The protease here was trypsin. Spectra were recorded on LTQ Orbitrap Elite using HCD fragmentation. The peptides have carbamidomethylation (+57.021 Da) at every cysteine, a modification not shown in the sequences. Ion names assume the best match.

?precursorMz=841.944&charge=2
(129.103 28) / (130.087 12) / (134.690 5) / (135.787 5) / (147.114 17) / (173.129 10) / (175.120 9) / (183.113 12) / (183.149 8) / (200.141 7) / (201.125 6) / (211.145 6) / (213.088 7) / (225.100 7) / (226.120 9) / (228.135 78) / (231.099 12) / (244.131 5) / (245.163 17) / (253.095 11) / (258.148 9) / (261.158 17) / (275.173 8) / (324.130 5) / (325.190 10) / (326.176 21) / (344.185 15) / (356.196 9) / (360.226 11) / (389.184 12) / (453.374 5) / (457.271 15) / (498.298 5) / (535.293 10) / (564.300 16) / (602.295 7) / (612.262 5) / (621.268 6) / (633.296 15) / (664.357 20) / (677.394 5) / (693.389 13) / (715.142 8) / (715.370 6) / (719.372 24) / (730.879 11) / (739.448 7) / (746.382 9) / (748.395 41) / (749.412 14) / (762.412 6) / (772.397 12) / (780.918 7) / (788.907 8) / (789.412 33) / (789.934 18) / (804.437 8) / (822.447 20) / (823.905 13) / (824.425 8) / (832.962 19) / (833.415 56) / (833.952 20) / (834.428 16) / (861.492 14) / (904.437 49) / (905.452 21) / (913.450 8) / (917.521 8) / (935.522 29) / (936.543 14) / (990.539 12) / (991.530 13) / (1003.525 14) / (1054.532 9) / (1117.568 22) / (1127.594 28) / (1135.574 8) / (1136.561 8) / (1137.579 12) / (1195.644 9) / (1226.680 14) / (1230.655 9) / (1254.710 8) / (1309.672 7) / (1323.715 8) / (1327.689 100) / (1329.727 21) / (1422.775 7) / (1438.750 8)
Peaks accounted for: y12 at 1327.69, b3 at 228.14, y7 at 833.42, y8 at 904.44, y1-H2O at 129.10, y13-H2O(2+) at 719.37, y10 at 1117.57, y12(2+) at 664.36, parent-H2O(2+) at 832.96, y1 at 147.11, y5 at 633.30, y9 at 1003.53, y1-NH3 at 130.09, int. VQP at 325.19, y2-NH3 at 258.15, y6 at 746.38, y11 at 1230.66, b4 at 356.20, y13-NH3 at 1438.75, y15-H2O(2+) at 804.44, y2 at 275.17, a3 at 200.14, y12-H2O at 1309.67, b8-NH3 at 762.41
Possible sequences:
1) GAVQPLNVASLNEDQK (prob. 99%)
Modified residues: none
Theoretical neutral mass: 1681.8635 Da
Backbone bonds with an ion: 11 of 15
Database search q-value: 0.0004
Stretches of unproven order: G1-V3, N12-D14